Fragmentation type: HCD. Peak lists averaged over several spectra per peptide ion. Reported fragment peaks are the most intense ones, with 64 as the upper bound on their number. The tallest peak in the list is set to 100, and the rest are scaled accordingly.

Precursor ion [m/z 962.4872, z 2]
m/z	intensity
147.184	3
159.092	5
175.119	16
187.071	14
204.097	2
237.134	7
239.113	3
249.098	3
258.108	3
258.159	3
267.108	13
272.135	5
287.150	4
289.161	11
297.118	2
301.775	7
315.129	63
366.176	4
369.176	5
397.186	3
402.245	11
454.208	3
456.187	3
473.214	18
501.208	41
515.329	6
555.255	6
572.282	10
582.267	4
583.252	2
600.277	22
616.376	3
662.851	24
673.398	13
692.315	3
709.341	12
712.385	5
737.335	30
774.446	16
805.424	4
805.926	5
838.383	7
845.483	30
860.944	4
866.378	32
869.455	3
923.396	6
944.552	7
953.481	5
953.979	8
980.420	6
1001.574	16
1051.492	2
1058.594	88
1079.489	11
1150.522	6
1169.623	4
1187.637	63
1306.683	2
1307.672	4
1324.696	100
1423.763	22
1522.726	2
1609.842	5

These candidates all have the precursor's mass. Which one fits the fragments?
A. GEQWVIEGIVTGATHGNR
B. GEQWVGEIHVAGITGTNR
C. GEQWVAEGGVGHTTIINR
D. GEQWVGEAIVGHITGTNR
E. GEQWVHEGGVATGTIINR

E.

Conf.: 99%
Peak assignments: imm W 159.092 | y1 175.119 | b2 187.071 | internal-VH 237.134 | internal-HE-CO 239.113 | internal-HE-H2O 249.098 | internal-EQ 258.108 | internal-HE 267.108 | y2-NH3 272.135 | y2 289.161 | b3-H2O 297.118 | b3 315.129 | internal-VHE 366.176 | y3 402.245 | a4 473.214 | b4 501.208 | y4 515.329 | a5 572.282 | b5-H2O 582.267 | b5-NH3 583.252 | b5 600.277 | y5 616.376 | y13++ 662.851 | y6 673.398 | a6 709.341 | y14++ 712.385 | b6 737.335 | y7 774.446 | y15++ 805.424 | y15++ isotope 805.926 | a7 838.383 | y8 845.483 | y16-NH3++ 860.944 | b7 866.378 | y16++ 869.455 | b8 923.396 | y9 944.552 | p-H2O++ 953.481 | p-NH3++ 953.979 | b9 980.420 | y10 1001.574 | a10 1051.492 | y11 1058.594 | b10 1079.489 | b11 1150.522 | y12-H2O 1169.623 | y12 1187.637 | y13-H2O 1306.683 | y13-NH3 1307.672 | y13 1324.696 | y14 1423.763 | b15 1522.726 | y15 1609.842